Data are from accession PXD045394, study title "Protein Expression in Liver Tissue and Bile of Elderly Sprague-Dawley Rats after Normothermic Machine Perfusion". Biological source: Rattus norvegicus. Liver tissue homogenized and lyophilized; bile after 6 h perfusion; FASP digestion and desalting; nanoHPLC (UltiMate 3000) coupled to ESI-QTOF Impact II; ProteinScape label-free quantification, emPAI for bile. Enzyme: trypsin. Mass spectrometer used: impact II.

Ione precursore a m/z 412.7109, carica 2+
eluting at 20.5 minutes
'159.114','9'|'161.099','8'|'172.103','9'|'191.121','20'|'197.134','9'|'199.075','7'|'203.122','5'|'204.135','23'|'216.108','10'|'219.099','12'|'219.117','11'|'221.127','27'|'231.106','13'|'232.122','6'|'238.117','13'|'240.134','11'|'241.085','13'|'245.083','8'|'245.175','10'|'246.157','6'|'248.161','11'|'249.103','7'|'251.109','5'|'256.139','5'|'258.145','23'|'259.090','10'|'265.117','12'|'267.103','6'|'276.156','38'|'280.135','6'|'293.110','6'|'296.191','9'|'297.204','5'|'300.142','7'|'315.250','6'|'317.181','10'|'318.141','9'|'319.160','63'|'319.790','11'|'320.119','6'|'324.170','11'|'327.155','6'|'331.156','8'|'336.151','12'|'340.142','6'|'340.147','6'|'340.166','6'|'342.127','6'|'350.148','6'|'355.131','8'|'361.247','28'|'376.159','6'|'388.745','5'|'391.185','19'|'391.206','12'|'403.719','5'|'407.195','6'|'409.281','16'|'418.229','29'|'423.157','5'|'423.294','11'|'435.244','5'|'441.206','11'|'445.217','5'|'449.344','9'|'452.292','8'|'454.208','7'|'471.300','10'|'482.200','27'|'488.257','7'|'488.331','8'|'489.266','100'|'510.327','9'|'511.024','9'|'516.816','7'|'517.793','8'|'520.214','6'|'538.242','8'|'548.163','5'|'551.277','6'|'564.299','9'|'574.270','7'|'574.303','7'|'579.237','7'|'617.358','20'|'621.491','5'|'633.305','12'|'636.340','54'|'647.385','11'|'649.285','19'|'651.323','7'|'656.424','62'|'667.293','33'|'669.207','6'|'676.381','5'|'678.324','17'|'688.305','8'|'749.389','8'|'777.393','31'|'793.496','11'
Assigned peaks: y2 at 204.135; y3 at 319.160; y4 at 418.229; y5 at 489.266; y6 at 636.340; b3 at 336.151; b4 at 407.195; b3-H2O at 318.141; b5-H2O at 488.257
Rank 1: STFAVDGK, near certain
Mods: none; Theoretical neutral mass: 823.4076 Da; Precursor error: -0.4 ppm; Explained intensity: 23%; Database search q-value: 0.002; Cleavage: one end was not made by the enzyme; Residues whose order the peaks leave open: S1-T2, G7-K8